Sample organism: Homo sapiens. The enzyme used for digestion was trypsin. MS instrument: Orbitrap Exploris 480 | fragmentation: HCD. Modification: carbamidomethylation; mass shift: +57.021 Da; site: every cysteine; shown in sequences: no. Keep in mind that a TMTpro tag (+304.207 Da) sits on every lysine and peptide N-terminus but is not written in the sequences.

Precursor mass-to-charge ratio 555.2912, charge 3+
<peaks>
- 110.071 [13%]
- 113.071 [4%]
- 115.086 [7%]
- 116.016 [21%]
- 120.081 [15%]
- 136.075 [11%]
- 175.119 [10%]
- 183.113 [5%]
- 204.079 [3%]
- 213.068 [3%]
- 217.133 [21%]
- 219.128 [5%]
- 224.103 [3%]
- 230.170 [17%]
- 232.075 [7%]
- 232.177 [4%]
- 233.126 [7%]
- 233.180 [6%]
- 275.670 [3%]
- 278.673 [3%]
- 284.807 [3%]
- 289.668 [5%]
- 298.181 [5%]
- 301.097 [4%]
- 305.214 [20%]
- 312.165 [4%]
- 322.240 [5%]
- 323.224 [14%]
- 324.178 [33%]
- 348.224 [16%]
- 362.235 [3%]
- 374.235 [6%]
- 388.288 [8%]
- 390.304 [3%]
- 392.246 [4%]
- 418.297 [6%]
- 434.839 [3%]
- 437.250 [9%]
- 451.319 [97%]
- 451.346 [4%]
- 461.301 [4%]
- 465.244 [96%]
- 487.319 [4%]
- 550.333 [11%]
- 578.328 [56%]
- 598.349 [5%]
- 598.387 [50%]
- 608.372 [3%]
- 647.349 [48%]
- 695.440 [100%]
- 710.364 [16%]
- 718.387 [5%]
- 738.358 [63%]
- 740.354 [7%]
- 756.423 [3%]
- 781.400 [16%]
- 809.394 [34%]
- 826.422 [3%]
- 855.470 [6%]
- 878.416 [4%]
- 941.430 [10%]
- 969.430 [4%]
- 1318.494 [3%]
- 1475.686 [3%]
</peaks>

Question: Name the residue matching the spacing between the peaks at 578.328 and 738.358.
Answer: The two peaks differ by 160.030; this matches cysteine (C) with carbamidomethylation, residue mass 160.031.

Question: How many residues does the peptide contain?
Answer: The peptide is 8 residues long.

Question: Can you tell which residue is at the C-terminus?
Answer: Lysine, symbol K.

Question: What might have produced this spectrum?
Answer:
  CLCACPFK - almost certain, 99%

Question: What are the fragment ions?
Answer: 120.081 is imm. F, 204.079 is CA-CO internal, 232.075 is CA internal, 305.214 is intact tag, 348.224 is y(3) 2+, 437.250 is a(1), 451.319 is y(1), 465.244 is b(1), 550.333 is a(2), 578.328 is b(2), 598.387 is y(2), 695.440 is y(3), 710.364 is a(3), 738.358 is b(3), 781.400 is a(4), 809.394 is b(4), 855.470 is y(4), 941.430 is a(5), 969.430 is b(5)

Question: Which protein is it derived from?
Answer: Complement component C9 (C9, P02748), residues 526 to 533.

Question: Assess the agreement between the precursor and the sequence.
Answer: That is an error of -1.4 ppm, since the calculated m/z is 555.2920.

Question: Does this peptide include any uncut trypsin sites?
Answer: Zero missed sites.